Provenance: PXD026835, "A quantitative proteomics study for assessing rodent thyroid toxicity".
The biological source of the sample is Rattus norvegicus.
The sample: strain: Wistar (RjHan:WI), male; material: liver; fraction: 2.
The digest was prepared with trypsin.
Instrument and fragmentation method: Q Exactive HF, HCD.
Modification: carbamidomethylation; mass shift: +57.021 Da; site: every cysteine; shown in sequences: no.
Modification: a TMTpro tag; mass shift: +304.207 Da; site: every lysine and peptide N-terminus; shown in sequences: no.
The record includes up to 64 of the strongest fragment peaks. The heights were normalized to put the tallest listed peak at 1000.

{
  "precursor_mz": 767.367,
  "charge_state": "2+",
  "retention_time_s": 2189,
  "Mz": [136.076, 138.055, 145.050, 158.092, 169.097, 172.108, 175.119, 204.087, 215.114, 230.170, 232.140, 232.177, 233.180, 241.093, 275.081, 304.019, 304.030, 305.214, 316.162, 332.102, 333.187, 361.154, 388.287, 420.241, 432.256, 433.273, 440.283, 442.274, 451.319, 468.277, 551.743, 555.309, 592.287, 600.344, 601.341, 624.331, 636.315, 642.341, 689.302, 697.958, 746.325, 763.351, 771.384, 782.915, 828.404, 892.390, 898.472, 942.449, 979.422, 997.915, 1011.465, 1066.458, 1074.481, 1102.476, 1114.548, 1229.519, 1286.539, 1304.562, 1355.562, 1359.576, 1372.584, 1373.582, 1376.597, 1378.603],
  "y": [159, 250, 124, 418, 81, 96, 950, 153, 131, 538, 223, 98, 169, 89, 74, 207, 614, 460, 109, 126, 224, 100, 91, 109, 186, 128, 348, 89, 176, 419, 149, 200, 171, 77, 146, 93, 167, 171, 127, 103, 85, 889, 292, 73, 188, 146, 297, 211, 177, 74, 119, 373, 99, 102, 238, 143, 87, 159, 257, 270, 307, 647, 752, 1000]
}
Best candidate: YSSEGNCVTGR 0.99
Modifications: only the fixed ones
Chemical formula: C56[13C]7H101N17[15N]2O23S
Calculated mass: 1532.7214 Da
Explained intensity: 47%
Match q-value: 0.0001
Protein: UPAR/Ly6 domain-containing protein (Gm9513, A0ABK0LEM8)
Residues: 30-40
Organism: Rattus norvegicus
Observed mass: 1532.719 Da
Order taken from the database: none
What each peak is:
mz,ion
136.076,immonium Y
158.092,y1-NH3
175.119,y1
215.114,y2-NH3
232.140,y2
275.081,int(NC)
305.214,whole tag
316.162,y3-NH3
332.102,int(GNC)
333.187,y3
361.154,int(CVT)
432.256,y4
440.283,a1
468.277,b1
555.309,b2
592.287,y5
624.331,b3-H2O
642.341,b3
689.302,y6-NH3
746.325,y7-NH3
763.351,y7
771.384,b4
828.404,b5
892.390,y8
942.449,b6
979.422,y9
1066.458,y10
1074.481,a7
1102.476,b7